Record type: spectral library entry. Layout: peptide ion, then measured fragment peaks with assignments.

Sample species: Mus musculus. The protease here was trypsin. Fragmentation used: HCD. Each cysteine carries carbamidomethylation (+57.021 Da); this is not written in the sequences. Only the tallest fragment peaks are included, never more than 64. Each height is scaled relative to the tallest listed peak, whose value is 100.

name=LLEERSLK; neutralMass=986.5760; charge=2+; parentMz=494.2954
mz	INTENSITY	ion
101.071	7
102.055	11	immonium E
110.072	33
112.087	5	immonium R-NH3
115.087	5
116.071	4
120.081	11
128.107	9
129.102	100	y1-H2O
130.065	9
130.086	37	y1-NH3
131.118	4
136.076	9
141.102	8
143.082	6
147.113	39	y1
159.092	4
173.128	21
183.113	10
197.129	6
199.181	56	a2
201.123	10
203.103	7
204.134	6
209.140	5
215.139	11
222.124	5
227.175	10	b2
231.098	7
234.145	10
237.134	9
240.134	11
243.134	6
244.165	7
258.145	6
260.197	4	y2
288.202	4
312.155	4
333.177	6
353.218	4
385.195	5
385.233	6
416.298	14
433.240	5
437.752	6	y7²⁺
503.329	5	y4
530.331	4
533.256	10
545.341	10
632.324	7
632.372	14	y5
633.320	12
658.425	17
659.374	6
700.397	5	a6
728.394	6	b6
743.404	10	y6-H2O
744.390	4	y6-NH3
746.404	6
761.417	49	y6
787.466	14
813.477	5
874.500	22	y7
888.516	10
END
Match confidence: confident, 99%

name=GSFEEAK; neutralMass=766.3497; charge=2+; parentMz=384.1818
mz	INTENSITY	ion
102.056	14	immonium E
103.582	6
104.007	7
112.928	7
114.092	8
117.066	23	a2
120.081	100	immonium F
120.109	8
129.103	64	y1-H2O
130.086	34	y1-NH3
134.868	8
134.873	10
136.076	11
145.061	12	b2
147.113	50	y1
154.535	7
164.495	8
164.501	13
170.060	11
176.145	7
187.108	27
200.140	7	y2-H2O
207.113	26
218.150	31	y2
238.998	7
249.123	10	int FE-CO
253.987	9
262.141	7
277.118	13	int FE
329.181	13	y3-H2O
347.193	13	y3
436.888	7
440.221	8
458.224	26	y4-H2O
476.234	35	y4
476.658	7
503.275	7
543.224	7
623.302	9	y5
672.758	8
END
Match confidence: confident, 99%